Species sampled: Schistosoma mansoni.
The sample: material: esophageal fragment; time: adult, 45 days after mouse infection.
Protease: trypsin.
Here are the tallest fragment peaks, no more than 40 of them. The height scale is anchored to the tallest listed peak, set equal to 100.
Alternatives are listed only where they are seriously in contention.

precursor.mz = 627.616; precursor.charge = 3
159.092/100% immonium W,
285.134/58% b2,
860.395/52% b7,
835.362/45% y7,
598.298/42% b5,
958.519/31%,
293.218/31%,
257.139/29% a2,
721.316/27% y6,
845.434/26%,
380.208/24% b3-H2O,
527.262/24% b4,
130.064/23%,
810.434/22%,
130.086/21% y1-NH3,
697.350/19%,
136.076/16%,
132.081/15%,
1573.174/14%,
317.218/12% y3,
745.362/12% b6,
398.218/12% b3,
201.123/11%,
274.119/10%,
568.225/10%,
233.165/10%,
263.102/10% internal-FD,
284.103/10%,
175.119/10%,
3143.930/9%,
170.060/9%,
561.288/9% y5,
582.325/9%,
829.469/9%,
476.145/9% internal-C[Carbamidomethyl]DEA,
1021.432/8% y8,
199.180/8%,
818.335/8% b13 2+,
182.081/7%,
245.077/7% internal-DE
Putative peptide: HFLEAFDWNC[Carbamidomethyl]DEAVK - very high
Calculated mass: 1879.8199 Da | Cleavages seen: 11 of 14 | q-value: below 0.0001 | From protein: NSFL1 cofactor p47 (G4VAK6) | Protein's organism: Schistosoma mansoni | Stretches of unproven order: H1-F2, D11-E12, V14-K15
Probable co-eluting peptide: DLKPENILLDENLNIK [z=3] - b6 697.350, b7 810.434, y7 845.434, y8 958.519